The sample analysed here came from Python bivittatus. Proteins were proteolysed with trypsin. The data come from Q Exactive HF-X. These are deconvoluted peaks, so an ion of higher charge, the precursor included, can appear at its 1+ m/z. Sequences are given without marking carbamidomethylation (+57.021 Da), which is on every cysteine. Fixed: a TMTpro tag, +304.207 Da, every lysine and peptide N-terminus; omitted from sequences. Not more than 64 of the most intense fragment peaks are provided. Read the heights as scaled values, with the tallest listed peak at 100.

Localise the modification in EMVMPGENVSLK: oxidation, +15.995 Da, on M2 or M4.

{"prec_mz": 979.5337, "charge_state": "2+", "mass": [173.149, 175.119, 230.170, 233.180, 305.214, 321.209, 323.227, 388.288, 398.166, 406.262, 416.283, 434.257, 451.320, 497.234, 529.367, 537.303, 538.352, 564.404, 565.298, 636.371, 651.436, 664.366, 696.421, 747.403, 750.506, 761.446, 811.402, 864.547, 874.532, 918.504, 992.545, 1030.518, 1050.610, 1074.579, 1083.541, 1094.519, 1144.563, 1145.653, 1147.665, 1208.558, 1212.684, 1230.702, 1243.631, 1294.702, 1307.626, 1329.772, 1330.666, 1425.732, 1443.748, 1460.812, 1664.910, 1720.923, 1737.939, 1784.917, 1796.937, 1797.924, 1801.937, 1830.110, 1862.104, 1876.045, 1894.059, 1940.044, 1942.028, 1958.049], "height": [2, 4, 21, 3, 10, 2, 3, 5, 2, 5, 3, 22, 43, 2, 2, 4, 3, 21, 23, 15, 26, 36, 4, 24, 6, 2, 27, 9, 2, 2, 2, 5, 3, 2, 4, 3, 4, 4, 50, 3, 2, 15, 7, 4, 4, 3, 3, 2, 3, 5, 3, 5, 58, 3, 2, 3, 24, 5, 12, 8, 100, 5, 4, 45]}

M4, not M2, is consistent with b2 at 565.298, b3 at 664.366 and y9 at 1294.702. The site is M4, and the peptide is written EMVM(+15.99)PGENVSLK.

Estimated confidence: near certain, 99%
Peak annotations:
ion	m/z
tag ion	305.214
internal PGEN	398.166
a1	406.262
b1	434.257
y1	451.320
internal PGENV	497.234
a2	537.303
y2	564.404
b2	565.298
a3	636.371
y3	651.436
b3	664.366
b4-CH4SO	747.403
y4	750.506
b4	811.402
y5	864.547
b7-CH4SO	1030.518
y7	1050.610
b7	1094.519
b8-CH4SO	1144.563
y8	1147.665
b8	1208.558
y9-CH4SO	1230.702
b9-CH4SO	1243.631
y9	1294.702
b9	1307.626
y10-CH4SO	1329.772
b10-CH4SO	1330.666
b11-CH4SO	1443.748
y11-CH4SO	1460.812
precursor	1958.049